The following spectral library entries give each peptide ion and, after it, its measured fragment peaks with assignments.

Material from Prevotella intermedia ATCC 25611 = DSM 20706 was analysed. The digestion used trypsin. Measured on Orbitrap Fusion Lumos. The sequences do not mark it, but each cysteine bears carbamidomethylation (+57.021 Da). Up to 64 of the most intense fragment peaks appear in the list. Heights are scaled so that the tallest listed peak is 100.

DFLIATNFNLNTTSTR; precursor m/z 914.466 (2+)
• 102.789[7]
• 119.857[7]
• 123.161[7]
• 130.532[8]
• 132.373[8]
• 158.875[10]
• 159.214[9]
• 163.637[8]
• 165.265[13]
• 175.119[16] = y1
• 178.248[19]
• 197.508[9]
• 208.992[10]
• 235.107[41] = a2
• 244.093[19]
• 263.102[100] = b2
• 310.752[12]
• 376.186[46] = b3
• 442.967[10]
• 444.355[13]
• 473.826[11]
• 495.867[13]
• 559.310[13]
• 560.310[21] = b5
• 565.292[22] = y5
• 584.933[14]
• 679.335[14] = y6
• 742.198[12]
• 793.422[14]
• 807.366[13]
• 906.467[13] = y8
• 934.329[13]
• 1053.531[15] = y9
• 1054.529[22]
• 1115.573[21]
• 1167.578[24] = y10
• 1268.622[64] = y11
• 1321.630[16]
• 1322.633[21] = y12-NH3
• 1339.659[72] = y12
• 1452.742[15] = y13
Probability correct: 99%

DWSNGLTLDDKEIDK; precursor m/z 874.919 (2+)
• 129.102[19] = y1-H2O
• 130.065[22]
• 130.086[8] = y1-NH3
• 132.080[10]
• 136.075[6]
• 143.045[13]
• 147.112[18] = y1
• 159.091[12] = imm(W)
• 187.086[9]
• 244.129[8] = y2-H2O
• 248.160[15]
• 259.103[17] = int(SNG)
• 262.139[35] = y2
• 270.123[6]
• 272.087[11]
• 274.118[83] = a2
• 284.103[22] = b2-H2O
• 285.155[6] = int(NGL)
• 287.150[7]
• 302.113[55] = b2
• 327.166[7]
• 371.135[8] = b3-H2O
• 375.224[17] = y3
• 389.145[9] = b3
• 460.240[20]
• 486.255[8] = y4-H2O
• 504.266[18] = y4
• 543.183[6] = b5-NH3
• 560.209[22] = b5
• 601.282[14]
• 623.829[7] = y11²⁺
• 628.273[9]
• 632.361[30] = y5
• 672.338[6] = y12-NH3²⁺
• 673.295[6] = b6
• 680.851[16] = y12²⁺
• 702.330[15]
• 714.366[7]
• 715.857[8] = y13-NH3²⁺
• 724.366[29] = y13²⁺
• 747.388[27] = y6
• 815.413[15]
• 817.406[10] = y14²⁺
• 862.414[42] = y7
• 865.914[8] = p-H2O²⁺
• 866.409[16] = p-NH3²⁺
• 872.432[6]
• 930.440[10]
• 975.498[40] = y8
• 985.516[7]
• 1058.535[12] = y9-H2O
• 1076.545[100] = y9
• 1100.548[6]
• 1186.593[6]
• 1189.629[17] = y10
• 1246.650[43] = y11
• 1301.619[8]
• 1343.668[10] = y12-NH3
• 1360.693[25] = y12
• 1374.617[7] = b12
• 1430.701[11] = y13-NH3
• 1447.724[36] = y13
• 1487.697[6] = b13
• 1602.726[7] = b14
Probability correct: 99%

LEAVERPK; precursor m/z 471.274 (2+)
• 84.080[2] = imm(K-NH3)
• 86.096[35] = imm(L/I)
• 102.055[4] = imm(E)
• 110.071[2]
• 129.102[3] = y1-H2O
• 143.118[3] = int(AV-CO)
• 147.113[2] = y1
• 171.113[2] = int(AV)
• 194.081[2]
• 197.128[2]
• 200.139[1]
• 201.087[1] = int(EA)
• 215.139[55] = a2
• 243.134[43] = b2
• 244.165[3] = y2
• 286.151[1] = int(ER)
• 314.171[12] = b3
• 314.692[1] = y5²⁺
• 350.211[7] = y6²⁺
• 385.245[2]
• 400.267[6] = y3
• 401.215[1]
• 405.727[13] = y7-H2O²⁺
• 414.732[5] = y7²⁺
• 453.264[2]
• 456.257[5] = int(AVER)
• 500.283[1]
• 511.300[1] = y4-H2O
• 529.309[22] = y4
• 571.320[6]
• 573.313[1]
• 585.299[1]
• 628.378[23] = y5
• 681.404[1] = y6-H2O
• 682.390[3] = y6-NH3
• 698.384[2] = b6
• 699.415[100] = y6
• 810.447[5] = y7-H2O
• 828.457[26] = y7
Probability correct: 99%

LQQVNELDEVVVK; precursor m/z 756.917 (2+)
• 101.070[17] = imm(Q)
• 110.071[7]
• 120.080[6]
• 129.102[10] = y1-H2O
• 130.086[5] = y1-NH3
• 131.117[11]
• 136.075[9]
• 147.112[13] = y1
• 169.133[14]
• 175.118[5]
• 183.113[4]
• 197.128[10]
• 198.123[7]
• 200.139[13]
• 214.154[5] = a2
• 225.123[7] = b2-NH3
• 226.118[48]
• 228.133[7]
• 242.149[27] = b2
• 244.092[5]
• 246.180[5] = y2
• 257.123[4]
• 262.150[4]
• 307.175[5]
• 325.186[49]
• 345.249[7] = y3
• 361.219[7]
• 370.208[17] = b3
• 388.219[4]
• 394.208[7]
• 396.260[10]
• 412.219[7]
• 424.255[16]
• 477.245[5]
• 490.262[6]
• 495.255[6]
• 573.360[4] = y5
• 594.323[4]
• 612.285[4]
• 627.342[6] = y11-H2O²⁺
• 649.357[10]
• 688.389[8] = y6
• 688.882[5]
• 691.364[4] = y12-H2O²⁺
• 698.377[9]
• 702.411[5]
• 706.890[31]
• 764.364[6]
• 801.470[10] = y7
• 883.483[4]
• 892.425[5]
• 900.513[77]
• 930.515[7] = y8
• 1001.562[24]
• 1044.555[27] = y9
• 1052.574[5]
• 1088.593[100]
• 1143.623[17] = y10
• 1187.661[54]
• 1254.651[8] = y11-NH3
• 1264.572[4]
• 1271.683[17] = y11
• 1298.699[7]
• 1315.715[23]
Probability correct: 99%

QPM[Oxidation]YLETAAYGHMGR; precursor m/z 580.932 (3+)
• 110.071[9] = imm(H)
• 129.102[9]
• 136.075[57] = imm(Y)
• 173.128[36]
• 175.118[11] = y1
• 178.246[10]
• 181.097[10]
• 185.164[14]
• 191.081[19]
• 201.123[16]
• 208.107[10] = b2-H2O
• 209.091[10] = b2-NH3
• 215.138[9] = int(LE-CO)
• 232.140[16] = y2
• 237.122[7]
• 243.133[8] = int(LE)
• 249.159[9]
• 250.623[22] = y4²⁺
• 262.118[8]
• 279.134[18] = y5²⁺
• 283.111[20]
• 292.129[7] = int(AYG)
• 356.127[88] = b3-NH3
• 360.665[35] = y6²⁺
• 363.180[30] = y3
• 396.184[20] = y7²⁺
• 431.701[18] = y8²⁺
• 466.240[13]
• 482.227[28] = y9²⁺
• 484.562[12]
• 491.195[17]
• 500.239[23] = y4
• 519.190[17] = b4-NH3
• 537.742[22] = y10-H2O²⁺
• 546.747[24] = y10²⁺
• 553.596[23]
• 553.929[29]
• 557.260[100] = y5
• 557.785[12]
• 573.283[7]
• 574.928[28] = p-H2O³⁺
• 603.290[20] = y11²⁺
• 683.385[7]
• 684.820[9] = y12²⁺
• 720.324[91] = y6
• 757.494[7]
• 760.332[15] = b6-H2O
• 791.360[67] = y7
• 796.357[18]
• 834.406[7]
• 843.368[13]
• 861.379[16] = b7-H2O
• 862.394[36] = y8
• 868.419[11]
• 875.461[10]
• 897.513[7]
• 932.416[17] = b8-H2O
• 939.456[15]
• 949.436[29]
• 957.394[14]
• 959.420[45]
• 963.446[30] = y9
• 1003.455[16] = b9-H2O
• 1092.489[19] = y10
Probability correct: 99%